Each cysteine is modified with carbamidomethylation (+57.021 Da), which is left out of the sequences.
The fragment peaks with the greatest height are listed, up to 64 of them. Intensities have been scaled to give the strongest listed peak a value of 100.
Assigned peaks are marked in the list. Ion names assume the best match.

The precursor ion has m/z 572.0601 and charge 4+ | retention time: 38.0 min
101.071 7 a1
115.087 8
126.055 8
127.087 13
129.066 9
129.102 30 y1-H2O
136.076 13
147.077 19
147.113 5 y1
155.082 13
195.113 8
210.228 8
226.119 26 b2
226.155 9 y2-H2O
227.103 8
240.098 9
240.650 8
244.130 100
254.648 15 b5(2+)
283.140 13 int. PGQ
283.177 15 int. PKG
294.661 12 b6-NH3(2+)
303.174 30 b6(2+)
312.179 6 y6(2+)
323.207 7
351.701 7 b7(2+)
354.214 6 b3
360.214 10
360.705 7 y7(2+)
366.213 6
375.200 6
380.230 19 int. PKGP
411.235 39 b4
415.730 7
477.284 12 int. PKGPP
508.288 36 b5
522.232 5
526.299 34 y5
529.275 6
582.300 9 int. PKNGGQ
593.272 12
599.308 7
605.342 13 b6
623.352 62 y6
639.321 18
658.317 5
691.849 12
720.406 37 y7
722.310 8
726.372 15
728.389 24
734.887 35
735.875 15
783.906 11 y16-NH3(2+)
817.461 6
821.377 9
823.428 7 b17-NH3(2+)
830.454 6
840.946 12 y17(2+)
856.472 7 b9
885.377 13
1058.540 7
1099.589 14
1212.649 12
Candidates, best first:
#1 QPKGPPPPGQPKNGGQPPPGQPK - secure, 98%
PTMs: none | Elemental formula: C102H161N31O29 | Mass error: +1.6 ppm | Share of listed intensity explained: 50% | Bond coverage: 11 of 22 | Measured neutral mass: 2284.211 Da

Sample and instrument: Sampled organism(s): Homo sapiens. Conditions of this sample: material: stimulated saliva; extract: LysC and trypsin digest; method: nano-LC C18 reversed phase, Q Exactive HF, top12 DDA HCD. Fragmentation type: HCD.